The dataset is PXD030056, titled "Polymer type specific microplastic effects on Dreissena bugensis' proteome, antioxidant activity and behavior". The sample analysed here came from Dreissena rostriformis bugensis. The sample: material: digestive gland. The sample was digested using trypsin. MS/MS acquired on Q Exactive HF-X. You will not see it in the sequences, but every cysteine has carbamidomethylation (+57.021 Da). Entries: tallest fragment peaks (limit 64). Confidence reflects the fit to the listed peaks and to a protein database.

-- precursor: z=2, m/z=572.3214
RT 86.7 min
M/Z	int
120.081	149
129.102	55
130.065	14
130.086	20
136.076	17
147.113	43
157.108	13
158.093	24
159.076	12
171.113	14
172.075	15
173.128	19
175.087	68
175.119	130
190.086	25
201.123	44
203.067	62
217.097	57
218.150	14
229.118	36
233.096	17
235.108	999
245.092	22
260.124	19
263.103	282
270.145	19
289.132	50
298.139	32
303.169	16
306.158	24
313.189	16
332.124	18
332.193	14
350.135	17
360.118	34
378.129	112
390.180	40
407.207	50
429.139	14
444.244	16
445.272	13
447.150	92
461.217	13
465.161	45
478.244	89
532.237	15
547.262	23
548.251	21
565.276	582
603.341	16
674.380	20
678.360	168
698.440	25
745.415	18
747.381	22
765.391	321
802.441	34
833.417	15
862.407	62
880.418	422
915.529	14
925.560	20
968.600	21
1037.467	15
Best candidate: IDLGAAASQLGK
Estimated probability: 90%
Share of listed intensity explained: 7%
Matched peaks: 147.113 (y1) | 445.272 (y4) | 603.341 (y6) | 674.380 (y7) | 745.415 (y8) | 802.441 (y9) | 915.529 (y10) | 229.118 (b2) | 129.102 (y1-18) | 130.086 (y1-17) | 201.123 (a2)
Likely also present: DFDSISATMR (2+, m/z 571.76): 175.119 (y1) | 263.103 (b2) | 306.158 (y2) | 378.129 (b3) | 407.207 (y3) | 465.161 (b4) | 478.244 (y4) | 565.276 (y5) | 678.360 (y6) | 765.391 (y7) | 880.418 (y8)